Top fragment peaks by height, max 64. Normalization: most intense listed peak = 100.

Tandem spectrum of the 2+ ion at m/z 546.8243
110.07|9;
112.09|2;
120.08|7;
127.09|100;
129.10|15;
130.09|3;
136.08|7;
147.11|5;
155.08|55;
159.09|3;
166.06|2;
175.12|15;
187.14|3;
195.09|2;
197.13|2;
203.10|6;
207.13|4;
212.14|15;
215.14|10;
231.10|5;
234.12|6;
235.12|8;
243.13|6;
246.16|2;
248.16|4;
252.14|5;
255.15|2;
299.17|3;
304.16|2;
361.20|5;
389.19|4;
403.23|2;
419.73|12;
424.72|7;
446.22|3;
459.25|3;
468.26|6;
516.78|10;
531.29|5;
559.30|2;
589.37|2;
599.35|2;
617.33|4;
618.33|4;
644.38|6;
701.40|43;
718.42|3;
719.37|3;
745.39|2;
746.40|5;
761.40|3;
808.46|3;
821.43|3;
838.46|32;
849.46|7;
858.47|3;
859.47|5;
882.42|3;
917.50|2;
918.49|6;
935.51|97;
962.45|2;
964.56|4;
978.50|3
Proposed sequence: KGVSINFVTK
Certainty: very likely
PTMs: none
Formula: C50H85N13O14
Theoretical neutral mass: 1091.6339 Da
Intensity explained: 7%
Backbone bonds with an ion: 5 of 9
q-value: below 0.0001
Fragment annotation: [(129.10, "y1-H2O"), (120.08, "imm F"), (147.11, "y1"), (248.16, "y2"), (964.56, "y9"), (130.09, "y1-NH3"), (808.46, "y7"), (599.35, "b6")]

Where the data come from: Protease: trypsin. Which fragmentation method? HCD.